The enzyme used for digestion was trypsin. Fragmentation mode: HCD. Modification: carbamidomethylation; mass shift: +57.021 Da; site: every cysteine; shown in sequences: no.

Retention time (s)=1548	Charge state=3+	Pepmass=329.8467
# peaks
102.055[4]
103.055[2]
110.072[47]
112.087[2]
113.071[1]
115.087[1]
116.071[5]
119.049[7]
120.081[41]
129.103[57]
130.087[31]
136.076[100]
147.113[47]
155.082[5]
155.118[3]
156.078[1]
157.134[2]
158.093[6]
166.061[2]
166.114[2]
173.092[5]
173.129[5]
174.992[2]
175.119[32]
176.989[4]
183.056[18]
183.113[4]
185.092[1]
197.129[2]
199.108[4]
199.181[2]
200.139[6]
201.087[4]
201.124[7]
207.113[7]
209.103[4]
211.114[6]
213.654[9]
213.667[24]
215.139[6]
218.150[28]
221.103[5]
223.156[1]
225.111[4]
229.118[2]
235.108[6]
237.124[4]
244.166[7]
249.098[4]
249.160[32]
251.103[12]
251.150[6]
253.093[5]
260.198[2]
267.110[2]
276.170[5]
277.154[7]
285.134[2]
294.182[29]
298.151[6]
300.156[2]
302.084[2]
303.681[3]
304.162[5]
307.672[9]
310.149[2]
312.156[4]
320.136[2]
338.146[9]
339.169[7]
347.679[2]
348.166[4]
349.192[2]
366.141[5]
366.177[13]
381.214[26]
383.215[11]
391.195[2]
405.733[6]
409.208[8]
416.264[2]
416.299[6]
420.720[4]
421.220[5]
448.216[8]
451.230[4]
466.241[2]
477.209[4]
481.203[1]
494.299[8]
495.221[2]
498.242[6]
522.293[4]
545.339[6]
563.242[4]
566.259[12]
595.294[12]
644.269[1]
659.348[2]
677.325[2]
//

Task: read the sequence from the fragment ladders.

Taking the precursor at m/z 329.8467 with its charge of 3+, we get a neutral mass of 986.518 Da.

y ions read from the C-terminal end; the starting point is water plus a proton (19.018):
y1 147.113: +128.095 = K
y2 294.182: +147.069 = F
y3 409.208: +115.026 = D
y4 522.293: +113.085 = L/I
y5 659.348: +137.055 = H
From the final y ion to the whole peptide (MH+): 328.18 = a stretch of undetermined residues

From the N-terminus, the b series, with one proton (1.007) as its origin:
b2 200.139: +199.132 = possibly A + K
b4 466.241: +266.102 = possibly E + H

Joining the ladders at b 200.139 and y 659.348: 129.05 = E

That gives [199.132]EHLDFK; these steps do not settle the rest. L = Leu or Ile.

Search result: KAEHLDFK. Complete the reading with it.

KA accounts for the 199.132 gap (calc. 199.132).
Peptide mass: 986.519 Da (calculated).

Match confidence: 0.99
Annotated peaks:
* 102.055 = immonium E
* 110.072 = immonium H
* 120.081 = immonium F
* 129.103 = y1-H2O
* 130.087 = y1-NH3
* 147.113 = y1
* 183.113 = b2-NH3
* 200.139 = b2
* 225.111 = b4-NH3++
* 276.170 = y2-H2O
* 277.154 = y2-NH3
* 294.182 = y2
* 312.156 = b3-NH3
* 320.136 = internal-AEH-H2O
* 338.146 = internal-AEH
* 339.169 = b6-NH3++
* 347.679 = b6++
* 366.177 = internal-HLD
* 391.195 = y3-H2O
* 409.208 = y3
* 451.230 = internal-AEHL
* 466.241 = b4
* 495.221 = internal-EHLD
* 522.293 = y4
* 659.348 = y5
* 677.325 = b6-NH3